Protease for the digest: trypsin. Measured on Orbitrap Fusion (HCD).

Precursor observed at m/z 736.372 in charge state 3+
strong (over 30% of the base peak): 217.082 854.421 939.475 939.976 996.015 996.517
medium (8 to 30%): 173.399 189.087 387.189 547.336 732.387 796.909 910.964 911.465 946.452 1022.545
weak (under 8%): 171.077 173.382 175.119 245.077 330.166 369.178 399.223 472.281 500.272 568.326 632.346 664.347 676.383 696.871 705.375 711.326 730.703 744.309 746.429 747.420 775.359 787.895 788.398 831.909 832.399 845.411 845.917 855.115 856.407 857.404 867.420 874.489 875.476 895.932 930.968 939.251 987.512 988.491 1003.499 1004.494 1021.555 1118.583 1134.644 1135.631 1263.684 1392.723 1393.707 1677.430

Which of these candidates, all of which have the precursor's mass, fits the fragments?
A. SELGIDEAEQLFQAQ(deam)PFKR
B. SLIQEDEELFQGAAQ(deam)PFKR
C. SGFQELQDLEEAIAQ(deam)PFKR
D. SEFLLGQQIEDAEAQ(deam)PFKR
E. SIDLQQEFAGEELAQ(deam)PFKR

Select A (SELGIDEAEQLFQAQ(deam)PFKR).

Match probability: 95%
Fragment annotation:
- 939.98: y16++ isotope
- 939.48: y16++
- 854.42: y14++
- 996.52: y17++ isotope
- 996.02: y17++
- 217.08: b2
- 911.47: y15++ isotope
- 189.09: a2
- 910.96: y15++
- 796.91: y13++
- 547.34: y4
- 1022.55: y8
- 387.19: b4
- 732.39: y12++
- 875.48: y7
- 330.17: b3
- 664.35: y17+++
- 747.42: y6
- 696.87: y11++
- 1263.68: y10
- 472.28: a5
- 1135.63: y9
- 730.70: precursor-NH3+++
- 676.38: y5
- 930.97: y16-NH3++
- 175.12: y1
- 369.18: b4-H2O
- 500.27: b5
- 632.35: y10++
- 788.40: y13-NH3++
- 845.92: y14-NH3++
- 987.51: y17-NH3++
- 1392.72: y11
- 399.22: int(LGID)
- 245.08: int(DE)
- 845.41: y14-H2O++